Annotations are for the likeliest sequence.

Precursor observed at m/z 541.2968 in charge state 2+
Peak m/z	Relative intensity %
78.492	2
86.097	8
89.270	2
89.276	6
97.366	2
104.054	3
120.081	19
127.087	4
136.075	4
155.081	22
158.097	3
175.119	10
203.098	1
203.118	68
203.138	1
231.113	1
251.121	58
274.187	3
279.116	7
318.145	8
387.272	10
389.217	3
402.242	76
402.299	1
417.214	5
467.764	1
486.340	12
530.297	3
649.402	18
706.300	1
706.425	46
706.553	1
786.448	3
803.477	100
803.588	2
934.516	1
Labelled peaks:
- 86.097: L/I immonium
- 104.054: M immonium
- 120.081: F immonium
- 127.087: internal PG-28
- 136.075: Y immonium
- 155.081: internal PG
- 175.119: y1
- 251.121: a2
- 274.187: y2
- 279.116: b2
- 318.145: internal PGY
- 387.272: y3
- 402.242: y7^2
- 417.214: internal PGYV
- 467.764: y8^2
- 486.340: y4
- 530.297: internal PGYVL
- 649.402: y5
- 706.425: y6
- 786.448: y7-17
- 803.477: y7
- 934.516: y8
Matches:
#1 FMPGYVLVR (99%)
PTMs: none
Molecular formula: C52H80N12O11S
Error: +0.0 ppm
Matched intensity: 82%
Cleavages seen: 8 of 8
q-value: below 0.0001
Species: Paracoccus denitrificans

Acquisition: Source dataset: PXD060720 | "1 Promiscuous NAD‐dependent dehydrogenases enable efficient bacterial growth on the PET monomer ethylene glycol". Sample: Paracoccus denitrificans SD1. The sample: material: cells. Protein digestion was performed with trypsin. The instrument in this experiment was Orbitrap Exploris 480; ions were fragmented by HCD.